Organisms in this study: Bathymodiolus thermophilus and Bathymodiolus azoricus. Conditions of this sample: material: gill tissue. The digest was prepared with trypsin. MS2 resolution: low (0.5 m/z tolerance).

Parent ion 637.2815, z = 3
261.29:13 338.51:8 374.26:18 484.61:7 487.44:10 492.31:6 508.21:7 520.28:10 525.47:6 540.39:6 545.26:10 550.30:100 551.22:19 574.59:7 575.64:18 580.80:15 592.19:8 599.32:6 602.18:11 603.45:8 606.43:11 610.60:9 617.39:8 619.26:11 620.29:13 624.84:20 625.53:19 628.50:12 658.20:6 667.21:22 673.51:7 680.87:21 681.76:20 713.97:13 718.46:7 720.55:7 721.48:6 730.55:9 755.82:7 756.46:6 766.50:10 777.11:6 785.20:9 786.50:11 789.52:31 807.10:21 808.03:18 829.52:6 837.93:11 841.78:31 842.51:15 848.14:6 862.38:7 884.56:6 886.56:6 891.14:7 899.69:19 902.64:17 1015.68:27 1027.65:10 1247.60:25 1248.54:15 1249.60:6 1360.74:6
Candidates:
1. YDQLGGMMMYGIPDYR | almost certain
Mods: none | Elemental formula: C84H124N20O25S3 | Theoretical neutral mass: 1908.8209 Da | Share of listed intensity explained: 27% | Precursor neutral mass: 1908.823 Da
Labelled peaks: [(550.30, "y4"), (1247.60, "b11"), (667.21, "y11(2+)"), (680.87, "b12(2+)"), (551.22, "y4 iso1"), (1248.54, "b11 iso1"), (520.28, "b4"), (617.39, "b6-NH3"), (1360.74, "b12"), (492.31, "a4")]